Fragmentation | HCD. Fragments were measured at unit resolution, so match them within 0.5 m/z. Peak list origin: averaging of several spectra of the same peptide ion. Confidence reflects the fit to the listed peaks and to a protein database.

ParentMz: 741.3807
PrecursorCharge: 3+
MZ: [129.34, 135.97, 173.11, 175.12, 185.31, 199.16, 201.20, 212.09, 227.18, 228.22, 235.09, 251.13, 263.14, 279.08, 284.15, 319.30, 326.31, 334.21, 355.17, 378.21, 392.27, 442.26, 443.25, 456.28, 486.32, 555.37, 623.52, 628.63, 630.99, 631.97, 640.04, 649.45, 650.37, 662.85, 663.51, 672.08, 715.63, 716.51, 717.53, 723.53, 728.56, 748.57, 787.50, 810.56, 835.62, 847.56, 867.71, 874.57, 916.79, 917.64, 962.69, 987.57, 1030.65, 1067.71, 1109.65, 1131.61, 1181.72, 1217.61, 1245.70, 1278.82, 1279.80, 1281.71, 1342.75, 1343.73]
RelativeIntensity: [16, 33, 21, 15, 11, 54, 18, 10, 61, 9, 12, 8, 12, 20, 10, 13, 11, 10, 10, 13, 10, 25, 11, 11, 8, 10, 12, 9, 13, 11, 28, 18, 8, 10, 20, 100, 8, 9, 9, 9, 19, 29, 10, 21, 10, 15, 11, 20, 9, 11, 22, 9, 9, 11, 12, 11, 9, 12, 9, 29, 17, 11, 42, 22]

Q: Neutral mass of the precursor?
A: Neutral mass: 2221.120 Da; formula: (m/z − 1.00728) × 3.

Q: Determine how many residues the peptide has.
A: It has 20 residues.

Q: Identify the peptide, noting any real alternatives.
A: LLVYDYLPNGSLSAM[Oxidation]LHGSR
Probability: 99%

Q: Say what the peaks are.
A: 175.12 y1, 319.30 y3, 456.28 y4, 716.51 y6, 787.50 y7, 874.57 y8, 987.57 y9, 1131.61 y11, 378.21 y11³⁺, 1245.70 y12, 623.52 y12²⁺, 1342.75 y13, 672.08 y13²⁺, 728.56 y14²⁺, 867.71 y16²⁺, 227.18 b2, 326.31 b3, 199.16 a2, 135.97 immonium Y, 1343.73 y13+i

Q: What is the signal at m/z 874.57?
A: The peak at m/z 874.57 comes from y8, that is, the last 8 residues (SAMLHGSR), charge 1+.

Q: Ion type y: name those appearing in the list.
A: y1, y3, y4, y6, y7, y8, y9, y11, y12, y13, y14 and y16.

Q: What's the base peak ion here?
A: At m/z 672.08: y13²⁺, corresponding to the last 13 residues (PNGSLSAMLHGSR), charge 2+.

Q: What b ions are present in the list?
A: b2 and b3.